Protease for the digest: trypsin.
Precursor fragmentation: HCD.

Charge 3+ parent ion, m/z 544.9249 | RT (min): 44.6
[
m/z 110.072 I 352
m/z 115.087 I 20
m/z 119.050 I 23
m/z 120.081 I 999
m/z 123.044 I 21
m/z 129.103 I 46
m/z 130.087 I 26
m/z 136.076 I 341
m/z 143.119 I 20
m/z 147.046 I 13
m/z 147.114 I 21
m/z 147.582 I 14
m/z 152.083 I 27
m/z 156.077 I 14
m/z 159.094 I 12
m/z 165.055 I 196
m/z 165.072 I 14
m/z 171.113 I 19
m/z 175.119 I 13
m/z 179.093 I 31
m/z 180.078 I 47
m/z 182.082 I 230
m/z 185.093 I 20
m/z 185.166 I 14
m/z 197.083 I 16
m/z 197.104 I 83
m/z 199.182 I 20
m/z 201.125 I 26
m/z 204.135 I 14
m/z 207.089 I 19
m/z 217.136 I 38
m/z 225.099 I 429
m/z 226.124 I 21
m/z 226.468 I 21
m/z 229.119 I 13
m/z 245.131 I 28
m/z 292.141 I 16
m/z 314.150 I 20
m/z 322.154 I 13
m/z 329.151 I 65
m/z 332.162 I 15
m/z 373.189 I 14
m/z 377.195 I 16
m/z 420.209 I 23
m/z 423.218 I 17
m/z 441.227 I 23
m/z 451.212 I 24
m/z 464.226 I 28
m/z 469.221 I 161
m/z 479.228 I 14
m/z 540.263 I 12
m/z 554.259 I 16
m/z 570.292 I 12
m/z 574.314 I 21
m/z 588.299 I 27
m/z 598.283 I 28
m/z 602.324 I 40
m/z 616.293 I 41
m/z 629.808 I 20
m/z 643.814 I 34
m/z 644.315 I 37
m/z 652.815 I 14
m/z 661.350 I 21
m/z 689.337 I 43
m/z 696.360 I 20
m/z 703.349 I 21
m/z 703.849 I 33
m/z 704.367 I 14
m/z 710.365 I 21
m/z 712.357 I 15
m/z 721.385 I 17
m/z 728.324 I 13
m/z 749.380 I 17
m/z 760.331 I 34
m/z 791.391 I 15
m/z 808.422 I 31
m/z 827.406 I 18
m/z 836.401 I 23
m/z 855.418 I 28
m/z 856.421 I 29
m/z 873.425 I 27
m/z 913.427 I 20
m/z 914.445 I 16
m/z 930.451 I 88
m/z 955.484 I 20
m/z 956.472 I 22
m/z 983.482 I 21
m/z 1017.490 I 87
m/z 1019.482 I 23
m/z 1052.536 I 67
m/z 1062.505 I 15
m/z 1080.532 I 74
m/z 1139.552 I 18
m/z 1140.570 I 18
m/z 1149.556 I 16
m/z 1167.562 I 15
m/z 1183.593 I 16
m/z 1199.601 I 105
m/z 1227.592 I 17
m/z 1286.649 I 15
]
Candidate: HSPFFSGYRPQFY
Est. probability: 99%
Mods: none
Share of listed intensity explained: 66%
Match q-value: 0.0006
Residues whose order the peaks leave open: H1-S2, P10-Q11
Ions assigned: imm(H) 110.07, imm(F) 120.08, imm(Y) 136.08, y1 182.08, internal-SP 185.09, a2 197.10, b2-H2O 207.09, internal-PF-CO 217.14, b2 225.10, internal-PF 245.13, internal-SPF-H2O 314.15, b3 322.15, y2 329.15, internal-SPF 332.16, internal-PQF 373.19, internal-GYR 377.20, a4 441.23, b4-H2O 451.21, internal-SGYR 464.23, b4 469.22, internal-SPFF 479.23, b9++ 540.26, y4 554.26, a5 588.30, b5-H2O 598.28, b5 616.29, b11-H2O++ 643.81, b11-H2O++ 13C 644.32, b11++ 652.82, y5 710.37, y6 873.43, y7-NH3 913.43, y7 930.45, y8 1017.49